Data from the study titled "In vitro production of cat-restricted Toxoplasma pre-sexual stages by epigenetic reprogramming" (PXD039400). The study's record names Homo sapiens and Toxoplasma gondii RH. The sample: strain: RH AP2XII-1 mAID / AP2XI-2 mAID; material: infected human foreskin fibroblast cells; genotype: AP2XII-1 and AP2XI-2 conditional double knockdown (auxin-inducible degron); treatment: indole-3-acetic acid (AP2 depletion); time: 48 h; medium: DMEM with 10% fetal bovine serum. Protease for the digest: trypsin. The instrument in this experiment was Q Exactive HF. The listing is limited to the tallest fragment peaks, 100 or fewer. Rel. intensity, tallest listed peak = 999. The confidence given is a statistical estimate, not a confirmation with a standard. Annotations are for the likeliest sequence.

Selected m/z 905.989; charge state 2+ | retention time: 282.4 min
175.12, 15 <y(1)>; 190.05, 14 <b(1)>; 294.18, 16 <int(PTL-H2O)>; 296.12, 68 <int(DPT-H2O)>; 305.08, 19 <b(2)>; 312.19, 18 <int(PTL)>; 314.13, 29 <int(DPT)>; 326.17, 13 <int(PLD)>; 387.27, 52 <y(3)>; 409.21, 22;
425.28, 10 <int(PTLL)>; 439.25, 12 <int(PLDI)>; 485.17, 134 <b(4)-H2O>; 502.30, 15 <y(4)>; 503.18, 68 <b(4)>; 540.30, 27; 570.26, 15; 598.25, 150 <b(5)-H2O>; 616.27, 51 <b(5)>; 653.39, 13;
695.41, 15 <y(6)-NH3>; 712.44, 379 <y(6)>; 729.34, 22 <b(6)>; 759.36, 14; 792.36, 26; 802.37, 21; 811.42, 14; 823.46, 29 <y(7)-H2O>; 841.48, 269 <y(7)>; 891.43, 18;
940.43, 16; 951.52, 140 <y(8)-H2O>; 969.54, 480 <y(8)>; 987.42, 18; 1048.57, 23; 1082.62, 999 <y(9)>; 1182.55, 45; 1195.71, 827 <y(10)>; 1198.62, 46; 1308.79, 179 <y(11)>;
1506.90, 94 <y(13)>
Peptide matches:
#1 (ac)-M(ox)DPTLLLQEPLDIVR (high)
Chemical formula: C80H135N19O26S
Cleavages seen: 11 of 14
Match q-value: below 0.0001
Source protein: LSM3, U6 small nuclear RNA associated isoform 2 family protein (BN1205_105290, B9Q354)
Neutral mass: 1809.963 Da